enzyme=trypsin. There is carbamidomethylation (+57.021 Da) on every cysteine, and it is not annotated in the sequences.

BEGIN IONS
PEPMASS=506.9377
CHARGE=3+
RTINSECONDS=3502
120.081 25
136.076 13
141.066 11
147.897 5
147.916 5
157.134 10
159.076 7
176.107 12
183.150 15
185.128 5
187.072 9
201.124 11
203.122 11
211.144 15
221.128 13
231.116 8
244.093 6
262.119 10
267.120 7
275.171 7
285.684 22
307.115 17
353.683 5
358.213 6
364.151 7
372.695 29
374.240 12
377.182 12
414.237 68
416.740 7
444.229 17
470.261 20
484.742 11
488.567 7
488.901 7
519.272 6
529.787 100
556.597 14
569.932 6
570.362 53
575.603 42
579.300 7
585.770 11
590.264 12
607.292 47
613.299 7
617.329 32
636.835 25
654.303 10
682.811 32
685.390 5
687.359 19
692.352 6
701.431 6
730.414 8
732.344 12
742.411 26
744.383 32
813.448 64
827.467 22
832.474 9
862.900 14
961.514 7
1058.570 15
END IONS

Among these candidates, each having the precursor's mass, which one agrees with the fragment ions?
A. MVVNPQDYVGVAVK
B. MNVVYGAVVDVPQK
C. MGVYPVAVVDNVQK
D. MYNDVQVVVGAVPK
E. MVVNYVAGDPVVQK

E.

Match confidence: very high, 99%
Fragment matches: y2 275.171, y3 374.240, y5 570.362, y5^2 285.684, y6 685.390, y7 742.411, y8 813.448, b2 231.116, b4 444.229, b5 607.292, b5-NH3 590.264, a2 203.122, a5 579.300, int AGD 244.093, int VNY 377.182, Y immonium 136.076
Another precursor seems to contribute: FTDVPEMGIKVER, 3+, precursor 507.60. Ions: b3 364.151, y6 701.431, y7 832.474, y8 961.514, y9 1058.570